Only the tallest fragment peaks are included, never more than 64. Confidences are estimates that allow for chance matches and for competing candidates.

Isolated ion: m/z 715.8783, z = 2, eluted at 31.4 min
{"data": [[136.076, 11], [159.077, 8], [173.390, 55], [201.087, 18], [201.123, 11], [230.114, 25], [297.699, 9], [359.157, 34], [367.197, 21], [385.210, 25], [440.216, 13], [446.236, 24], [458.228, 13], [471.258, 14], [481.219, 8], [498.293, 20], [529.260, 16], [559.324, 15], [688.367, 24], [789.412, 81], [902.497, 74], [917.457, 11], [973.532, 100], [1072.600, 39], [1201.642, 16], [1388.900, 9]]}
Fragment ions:
446.236  y(5)
559.324  y(6)
688.367  y(7)
789.412  y(8)
902.497  y(9)
973.532  y(10)
1072.600  y(11)
1201.642  y(12)
159.077  b(2)
230.114  b(3)
359.157  b(4)
458.228  b(5)
529.260  b(6)
440.216  b(5)-H2O
201.087  internal AE
Best match: SAAEVALTQ[+0.9840]LNAGGK
Probability: 99%
Chemical formula: C60H103N17O23; Calculated monoisotopic mass: 1429.7413 Da; Precursor error: +0.5 ppm; Share of listed intensity explained: 72%; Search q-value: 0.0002; Source protein: DNA topoisomerase (ATP-hydrolyzing) (gyrBR, A0A0D8FW09); Position in protein: 93-107; Protein's organism: Ferrimicrobium acidiphilum; Order not shown by the fragments: S1-A2, N11-K15

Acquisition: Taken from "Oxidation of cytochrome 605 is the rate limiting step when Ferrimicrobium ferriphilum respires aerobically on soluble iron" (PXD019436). Material from Ferrimicrobium acidiphilum DSM 19497 was analysed. Sample conditions: run type: fraction series; strain: DSM 19497; material: cells; fraction: basic reverse phase fraction 07. Protein cleavage by trypsin. Instrument: Orbitrap Fusion (fragmentation by HCD).